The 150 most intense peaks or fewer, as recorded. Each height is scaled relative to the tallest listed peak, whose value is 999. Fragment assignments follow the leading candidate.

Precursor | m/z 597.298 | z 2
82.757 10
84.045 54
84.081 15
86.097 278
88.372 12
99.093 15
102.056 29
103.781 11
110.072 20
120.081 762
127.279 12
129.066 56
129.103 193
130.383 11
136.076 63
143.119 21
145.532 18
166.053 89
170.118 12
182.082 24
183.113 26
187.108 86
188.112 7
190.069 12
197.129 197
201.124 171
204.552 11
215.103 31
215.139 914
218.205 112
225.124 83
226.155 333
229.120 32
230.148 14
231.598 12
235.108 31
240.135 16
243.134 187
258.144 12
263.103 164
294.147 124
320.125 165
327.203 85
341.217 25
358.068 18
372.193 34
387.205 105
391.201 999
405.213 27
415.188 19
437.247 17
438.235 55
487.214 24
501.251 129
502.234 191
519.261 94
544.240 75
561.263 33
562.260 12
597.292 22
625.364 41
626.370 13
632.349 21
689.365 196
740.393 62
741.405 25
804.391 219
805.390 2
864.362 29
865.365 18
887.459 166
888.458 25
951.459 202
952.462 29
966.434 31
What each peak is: 84.05: immonium E-H2O, 84.08: immonium K-NH3, 86.10: immonium L/I, 102.06: a1, 120.08: immonium F, 166.05: y1, 215.14: a2, 225.12: b2-H2O, 226.16: PK internal, 230.15: y2-CH4SO, 235.11: FD-CO internal, 243.13: b2, 263.10: FD internal, 294.15: y2, 320.13: FDG internal, 327.20: y3-CH4SO, 372.19: b3-H2O, 391.20: y3, 487.21: b4-H2O, 501.25: y4-H2O, 502.23: y4-NH3, 519.26: y4, 544.24: b5-H2O, 625.36: y6-CH4SO, 626.37: y6-CH4SO isotope, 632.35: y5, 689.37: y6, 740.39: y7-CH4SO, 804.39: y7, 805.39: y7 isotope, 887.46: y8-CH4SO, 888.46: y8-CH4SO isotope, 951.46: y8, 952.46: y8 isotope
Leading candidate: EIFDGIQPKM(ox), 0.99
PTMs: oxidation on M10
Molecular formula: C53H84N12O17S
Intensity explained: 78%
Neutral mass: 1192.581 Da

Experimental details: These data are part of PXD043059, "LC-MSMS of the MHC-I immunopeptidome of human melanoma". Organism(s): Homo sapiens. No protease digestion was performed before the peptides were measured. The spectra were recorded on orbitrap.